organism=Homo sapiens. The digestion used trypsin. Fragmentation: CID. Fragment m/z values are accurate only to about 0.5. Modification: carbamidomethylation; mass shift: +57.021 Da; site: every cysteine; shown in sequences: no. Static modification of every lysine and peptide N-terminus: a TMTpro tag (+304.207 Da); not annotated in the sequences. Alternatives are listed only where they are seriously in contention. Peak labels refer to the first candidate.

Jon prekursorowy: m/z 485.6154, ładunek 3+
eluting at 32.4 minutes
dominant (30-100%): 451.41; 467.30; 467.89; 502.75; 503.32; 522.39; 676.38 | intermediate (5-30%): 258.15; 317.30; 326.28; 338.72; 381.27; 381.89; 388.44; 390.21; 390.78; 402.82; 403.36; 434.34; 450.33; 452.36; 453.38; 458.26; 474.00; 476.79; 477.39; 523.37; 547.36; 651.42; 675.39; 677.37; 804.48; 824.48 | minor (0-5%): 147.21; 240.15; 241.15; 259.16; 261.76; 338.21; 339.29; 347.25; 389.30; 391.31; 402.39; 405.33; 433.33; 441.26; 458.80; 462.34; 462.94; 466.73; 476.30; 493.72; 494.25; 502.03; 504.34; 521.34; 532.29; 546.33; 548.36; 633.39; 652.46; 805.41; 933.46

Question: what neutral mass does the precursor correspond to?
1453.824 Da, i.e. (m/z − 1.00728) × 3.

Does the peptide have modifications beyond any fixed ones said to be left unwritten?
No reportable modification.

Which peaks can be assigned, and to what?
451.41 = y1 +K, 522.39 = y2 +A, 651.42 = y3 +E, 390.21 = y4++ +Q, 547.36 = b2 +EL, 676.38 = b3 +E, 338.72 = b3++, 804.48 = b4 +Q, 402.82 = b4++, 933.46 = b5 +E, 467.30 = b5++, 502.75 = b6++ +A, 433.33 = y1-H2O, 633.39 = y3-H2O, 381.27 = y4-H2O++, 452.36 = y1 13C, 523.37 = y2 13C, 548.36 = b2 13C, 652.46 = y3 13C, 677.37 = b3 13C, 805.41 = b4 13C

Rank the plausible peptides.
ELEQEAK [98%]